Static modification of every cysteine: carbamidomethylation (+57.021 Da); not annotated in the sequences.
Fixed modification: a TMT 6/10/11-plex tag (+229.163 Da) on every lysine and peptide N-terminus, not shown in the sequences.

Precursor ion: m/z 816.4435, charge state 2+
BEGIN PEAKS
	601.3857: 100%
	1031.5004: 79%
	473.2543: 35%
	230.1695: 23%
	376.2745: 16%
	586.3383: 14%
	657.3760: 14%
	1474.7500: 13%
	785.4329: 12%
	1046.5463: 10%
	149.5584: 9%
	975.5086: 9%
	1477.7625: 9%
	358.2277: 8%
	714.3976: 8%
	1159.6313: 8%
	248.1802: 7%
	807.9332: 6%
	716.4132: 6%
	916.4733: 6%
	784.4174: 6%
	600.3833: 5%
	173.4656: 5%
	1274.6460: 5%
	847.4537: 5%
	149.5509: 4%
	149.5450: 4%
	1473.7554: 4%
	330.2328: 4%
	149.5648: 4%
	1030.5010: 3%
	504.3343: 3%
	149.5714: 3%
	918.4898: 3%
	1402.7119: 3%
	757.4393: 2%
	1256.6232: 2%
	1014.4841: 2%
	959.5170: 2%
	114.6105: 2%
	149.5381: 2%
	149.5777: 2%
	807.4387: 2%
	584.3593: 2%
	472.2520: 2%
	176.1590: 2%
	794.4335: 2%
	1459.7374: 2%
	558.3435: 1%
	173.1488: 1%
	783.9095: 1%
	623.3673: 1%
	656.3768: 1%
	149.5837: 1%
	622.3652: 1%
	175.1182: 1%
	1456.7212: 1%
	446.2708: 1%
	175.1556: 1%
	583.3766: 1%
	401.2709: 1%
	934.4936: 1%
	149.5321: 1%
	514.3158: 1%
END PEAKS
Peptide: QDIAGAMDPQK [99%]
PTMs: only the fixed ones
Chemical formula: C64[13C]8H120N16[15N]2O22S
Precursor mass error: -1.8 ppm
Backbone bonds with an ion: 10 of 10
From protein: Putative ADP-ribosylation factor (CTHT_0041850, G0SAD1)
Location: 130-140
Species: Chaetomium thermophilum
Observed mass: 1630.872 Da
Residues the ladder does not order: none
Peak assignments: tag ion (230.1695); a(1)+ (330.2328); b(1)+ (358.2277); y(1)+ (376.2745); b(2)+ (473.2543); y(2)+ (504.3343); a(3)+ (558.3435); y(3)-H2O+ (583.3766); y(3)-NH3+ (584.3593); b(3)+ (586.3383); y(3)+ (601.3857); b(4)+ (657.3760); b(5)+ (714.3976); y(4)+ (716.4132); a(6)+ (757.4393); b(6)+ (785.4329); precursor-H2O++ (807.4387); precursor-NH3++ (807.9332); y(5)+ (847.4537); b(7)+ (916.4733); y(6)+ (918.4898); y(7)+ (975.5086); b(8)+ (1031.5004); y(8)+ (1046.5463); y(9)+ (1159.6313)

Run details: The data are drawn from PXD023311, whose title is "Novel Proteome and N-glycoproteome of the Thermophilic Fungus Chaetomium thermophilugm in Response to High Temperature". The sample originates from Thermochaetoides thermophila. The sample: strain: CGMCC 3.17990; material: mycelium; medium: CCM medium; time: 3 days growth; temperature: 30, 50 and 55 °C mixed in one TMT set; fraction: 13. For digestion, trypsin was used. Spectra were acquired by HCD fragmentation; the instrument was Q Exactive Plus.